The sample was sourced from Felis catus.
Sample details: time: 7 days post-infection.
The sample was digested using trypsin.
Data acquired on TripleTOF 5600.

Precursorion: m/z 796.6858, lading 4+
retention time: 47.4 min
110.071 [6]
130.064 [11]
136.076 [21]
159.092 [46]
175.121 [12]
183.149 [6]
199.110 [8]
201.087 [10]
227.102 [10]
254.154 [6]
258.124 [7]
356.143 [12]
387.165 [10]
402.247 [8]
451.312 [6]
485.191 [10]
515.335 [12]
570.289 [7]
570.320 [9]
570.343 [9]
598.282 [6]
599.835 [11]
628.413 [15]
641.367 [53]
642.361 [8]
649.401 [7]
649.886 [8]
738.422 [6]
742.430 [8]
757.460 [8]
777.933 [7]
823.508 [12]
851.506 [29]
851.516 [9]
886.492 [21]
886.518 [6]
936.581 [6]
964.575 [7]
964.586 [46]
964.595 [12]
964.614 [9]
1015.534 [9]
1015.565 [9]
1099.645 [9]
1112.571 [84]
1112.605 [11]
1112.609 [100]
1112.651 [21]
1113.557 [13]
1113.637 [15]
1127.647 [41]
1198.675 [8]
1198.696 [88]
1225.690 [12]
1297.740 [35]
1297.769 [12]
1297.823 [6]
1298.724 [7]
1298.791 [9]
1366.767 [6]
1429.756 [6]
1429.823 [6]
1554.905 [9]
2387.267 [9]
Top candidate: (itraq8)-GHAAPILYAVWAEAGFLPEEELLNLR
Confidence: 99%
PTMs: an iTRAQ 8-plex tag on the N-terminus
Formula: C142[13C]7H227N36[15N]O40
Share of listed intensity explained: 54%
Backbone bonds with an ion: 20 of 25
Protein: Transketolase (TKT, A0ABI7YVR3)
Protein's organism: Felis catus
Measured neutral mass: 3182.714 Da
Residues the ladder does not order: G1-A3, E13-A14, G15-F16, N24-L25
Interpreted peaks: 110.071 is H immonium | 136.076 is Y immonium | 159.092 is W immonium | 175.121 is y1 | 199.110 is int PE-CO | 201.087 is int AE | 227.102 is int PE | 258.124 is int WA | 356.143 is int PEE | 387.165 is int WAE | 402.247 is y3 | 485.191 is int PEEE | 515.335 is y4 | 570.320 is b3 | 628.413 is y5 | 641.367 is b4 | 738.422 is b5 | 742.430 is b11++ | 757.460 is y6 | 777.933 is b12++ | 823.508 is a6 | 851.506 is b6 | 886.492 is y7 | 964.586 is b7 | 1015.534 is y8 | 1112.605 is y9 | 1127.647 is b8 | 1198.696 is b9 | 1225.690 is y10 | 1297.769 is b10 | 1429.756 is y12